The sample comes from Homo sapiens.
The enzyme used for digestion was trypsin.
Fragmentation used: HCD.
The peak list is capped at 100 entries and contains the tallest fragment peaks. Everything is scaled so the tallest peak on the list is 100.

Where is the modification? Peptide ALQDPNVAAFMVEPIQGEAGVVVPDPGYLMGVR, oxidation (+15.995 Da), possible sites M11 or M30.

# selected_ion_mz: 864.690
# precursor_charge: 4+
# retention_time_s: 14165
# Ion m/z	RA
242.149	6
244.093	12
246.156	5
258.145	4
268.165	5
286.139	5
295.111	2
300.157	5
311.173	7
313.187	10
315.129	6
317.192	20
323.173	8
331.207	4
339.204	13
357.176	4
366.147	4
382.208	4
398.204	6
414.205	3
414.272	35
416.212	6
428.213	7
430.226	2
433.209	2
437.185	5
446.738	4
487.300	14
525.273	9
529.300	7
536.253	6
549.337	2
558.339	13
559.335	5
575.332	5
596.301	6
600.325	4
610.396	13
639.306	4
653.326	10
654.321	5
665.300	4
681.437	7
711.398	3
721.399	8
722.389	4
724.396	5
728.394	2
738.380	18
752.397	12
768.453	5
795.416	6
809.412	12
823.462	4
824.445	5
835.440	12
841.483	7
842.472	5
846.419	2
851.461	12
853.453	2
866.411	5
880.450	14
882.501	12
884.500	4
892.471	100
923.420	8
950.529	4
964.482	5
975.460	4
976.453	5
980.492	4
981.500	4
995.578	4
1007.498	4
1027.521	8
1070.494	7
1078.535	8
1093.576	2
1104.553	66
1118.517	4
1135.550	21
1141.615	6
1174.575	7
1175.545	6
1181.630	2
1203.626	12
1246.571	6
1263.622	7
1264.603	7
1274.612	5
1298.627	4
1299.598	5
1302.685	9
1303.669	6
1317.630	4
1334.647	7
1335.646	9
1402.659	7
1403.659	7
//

The peptide is ALQDPNVAAFM(+15.99)VEPIQGEAGVVVPDPGYLMGVR; the site is M11. For y8 at 892.471, y10 at 1104.553 and y11 at 1203.626, M11 gives a match and placement on M30 gives none.

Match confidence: 0.99
Peak assignments: 892.471 [y8], 1104.553 [y10], 738.380 [b7], 880.450 [b9], 339.204 [internal-PIQ], 809.412 [b8], 1203.626 [y11], 313.187 [b3], 1302.685 [y12], 525.273 [b5], 1027.521 [b10], 428.213 [b4], 311.173 [internal-PNV], 1403.659 [b13 M+1], 1402.659 [b13], 596.301 [internal-PIQGEA], 795.416 [y7], 315.129 [internal-QGE], 242.149 [internal-VAA], 437.185 [internal-AAFM(+15.99)], 575.332 [y5], 357.176 [internal-LQD], 331.207 [y3], 366.147 [internal-AFM(+15.99)], 446.738 [y8 2+], 382.208 [internal-PNVA], 1007.498 [y9], 639.306 [b6]